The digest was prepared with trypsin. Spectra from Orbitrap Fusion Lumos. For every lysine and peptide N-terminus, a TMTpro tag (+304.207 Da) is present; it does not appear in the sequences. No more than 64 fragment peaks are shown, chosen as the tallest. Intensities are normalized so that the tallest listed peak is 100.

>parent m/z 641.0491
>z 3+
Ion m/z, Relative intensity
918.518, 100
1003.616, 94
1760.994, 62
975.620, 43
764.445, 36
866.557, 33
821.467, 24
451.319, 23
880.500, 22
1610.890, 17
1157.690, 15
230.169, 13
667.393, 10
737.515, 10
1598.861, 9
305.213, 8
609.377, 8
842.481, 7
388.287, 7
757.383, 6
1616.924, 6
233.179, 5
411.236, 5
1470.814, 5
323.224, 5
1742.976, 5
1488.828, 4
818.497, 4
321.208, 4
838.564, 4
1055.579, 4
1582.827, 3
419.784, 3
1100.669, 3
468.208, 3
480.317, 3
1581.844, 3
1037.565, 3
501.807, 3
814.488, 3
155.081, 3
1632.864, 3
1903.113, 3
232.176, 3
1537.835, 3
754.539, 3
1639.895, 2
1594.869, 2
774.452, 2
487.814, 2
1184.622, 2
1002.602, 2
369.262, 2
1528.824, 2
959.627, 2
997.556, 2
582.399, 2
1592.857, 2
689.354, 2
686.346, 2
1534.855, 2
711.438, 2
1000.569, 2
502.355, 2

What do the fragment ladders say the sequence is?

Precursor record: m/z 641.0491 | charge 3+ | neutral mass 1920.125 Da.

Series: y; read from: C-terminus; start: water plus a proton (19.018):
y1 451.319: +432.301 = K(+304.21)
y3 667.393: +216.074 = maybe C + L/I, or D + T, or E + S; order not shown
y4 764.445: +97.052 = P
y5 821.467: +57.022 = G
y6 918.518: +97.051 = P
y7 1055.579: +137.061 = H
y8 1184.622: +129.043 = E
Final y -> MH+: 736.51 = K(+304.21) with the terminal +304.21

We read the b series from the N-terminus, starting from a proton (1.007):
b1 737.515: +736.508 = K(+304.21) with the terminal +304.21
b2 866.557: +129.042 = E
b3 1003.616: +137.059 = H
b4 1100.669: +97.053 = P
b5 1157.690: +57.021 = G
b ion 1470.814: +313.124 = a gap (residues unknown)
Taking water and the last b ion from MH+ leaves 432.31 = K(+304.21)

Reading, N- to C-terminus: KEHPGP(216.074 Da)K (unresolved stretches are given as masses).

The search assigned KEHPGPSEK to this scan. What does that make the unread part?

SE accounts for the 216.074 gap (calc. 216.075).
Whole peptide: calculated 1920.125 Da, measured 1920.125.

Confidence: almost certain, 99%
Marked peaks:
451.319 y1 +K
667.393 y3 +SE
764.445 y4 +P
821.467 y5 +G
411.236 y5^2
918.518 y6 +P
1055.579 y7 +H
1184.622 y8 +E
737.515 b1 +K
369.262 b1^2
866.557 b2 +E
1003.616 b3 +H
1100.669 b4 +P
1157.690 b5 +G
1470.814 b8 +PSE
1037.565 y7-H2O
838.564 a2
975.620 a3
155.081 internal PG
468.208 internal PGPSE
305.213 cleaved tag